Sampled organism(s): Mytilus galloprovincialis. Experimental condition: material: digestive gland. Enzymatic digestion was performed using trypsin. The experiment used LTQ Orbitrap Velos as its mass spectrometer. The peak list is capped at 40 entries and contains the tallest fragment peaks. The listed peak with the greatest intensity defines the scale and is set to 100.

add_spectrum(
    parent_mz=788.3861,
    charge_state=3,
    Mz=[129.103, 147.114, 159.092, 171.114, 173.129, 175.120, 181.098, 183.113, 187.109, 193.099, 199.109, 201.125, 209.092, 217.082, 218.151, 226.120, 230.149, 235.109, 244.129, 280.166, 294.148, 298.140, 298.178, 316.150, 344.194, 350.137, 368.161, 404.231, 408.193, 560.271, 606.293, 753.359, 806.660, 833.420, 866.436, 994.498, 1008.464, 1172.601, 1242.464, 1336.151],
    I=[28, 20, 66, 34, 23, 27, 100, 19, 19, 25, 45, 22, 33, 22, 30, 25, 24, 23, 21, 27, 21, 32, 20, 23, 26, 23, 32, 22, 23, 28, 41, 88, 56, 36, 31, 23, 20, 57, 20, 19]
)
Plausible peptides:
* AADKGYFIQPTVFSDVTDNM[Oxidation]K (90%)
Mods: oxidation on M20; Formula: C105H159N25O35S; Precursor mass error: +9.0 ppm; Intensity explained: 29%; Protein: aldehyde dehydrogenase (NAD(+)) (MGAL_10B092380B, A0A8B6DV58); Organism: Mytilus galloprovincialis; Residues whose order the peaks leave open: A1-Y6, P10-D18
Ions assigned:
129.103 → y1-H2O
147.114 → y1
230.149 → y2-CH4SO
294.148 → y2
344.194 → y3-CH4SO
408.193 → y3
560.271 → y5-CH4SO
606.293 → b6
753.359 → b7
866.436 → b8
994.498 → b9
1008.464 → y9-CH4SO